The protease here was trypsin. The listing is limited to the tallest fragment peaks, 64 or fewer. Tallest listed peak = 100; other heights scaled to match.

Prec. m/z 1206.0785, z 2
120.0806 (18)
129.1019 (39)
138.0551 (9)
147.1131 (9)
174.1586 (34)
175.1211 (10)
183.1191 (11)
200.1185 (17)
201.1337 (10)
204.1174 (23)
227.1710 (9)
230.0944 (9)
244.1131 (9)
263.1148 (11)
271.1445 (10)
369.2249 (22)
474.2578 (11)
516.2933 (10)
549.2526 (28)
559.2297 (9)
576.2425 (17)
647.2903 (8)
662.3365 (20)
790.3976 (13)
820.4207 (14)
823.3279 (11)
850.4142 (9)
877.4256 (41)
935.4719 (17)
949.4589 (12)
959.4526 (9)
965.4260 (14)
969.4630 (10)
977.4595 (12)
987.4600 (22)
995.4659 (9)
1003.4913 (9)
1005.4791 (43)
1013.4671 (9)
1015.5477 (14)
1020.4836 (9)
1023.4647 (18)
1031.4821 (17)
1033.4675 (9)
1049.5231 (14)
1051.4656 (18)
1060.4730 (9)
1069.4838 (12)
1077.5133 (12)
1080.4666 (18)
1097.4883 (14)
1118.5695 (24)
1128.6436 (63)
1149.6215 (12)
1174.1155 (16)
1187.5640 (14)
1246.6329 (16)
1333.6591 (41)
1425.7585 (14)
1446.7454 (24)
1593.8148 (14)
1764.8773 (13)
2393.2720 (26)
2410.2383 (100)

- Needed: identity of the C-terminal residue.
  Residue: lysine (K).

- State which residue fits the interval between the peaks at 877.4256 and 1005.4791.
  Taking the difference yields 128.0535, in agreement with glutamine (Q), residue mass 128.0586.

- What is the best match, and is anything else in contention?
  FDQNAAGNFLSQIQSQLSEEGK
Confidence in the match: very high

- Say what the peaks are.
  y9+ 1005.48, y12+ 1333.66, y8+ 877.43, y1-H2O+ 129.10, y5+ 549.25, y10+ 1118.57, y13+ 1446.75, y6+ 662.34, immonium F 120.08, b5+ 576.24, y11+ 1246.63, y14+ 1593.81, y7+ 790.40, y16+ 1764.88, y1+ 147.11

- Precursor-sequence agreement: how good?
  Since the calculated m/z is 1206.0773, the error works out to +1.0 ppm.

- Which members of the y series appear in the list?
  y1, y5, y6, y7, y8, y9, y10, y11, y12, y13, y14 and y16.

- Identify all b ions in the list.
  b5.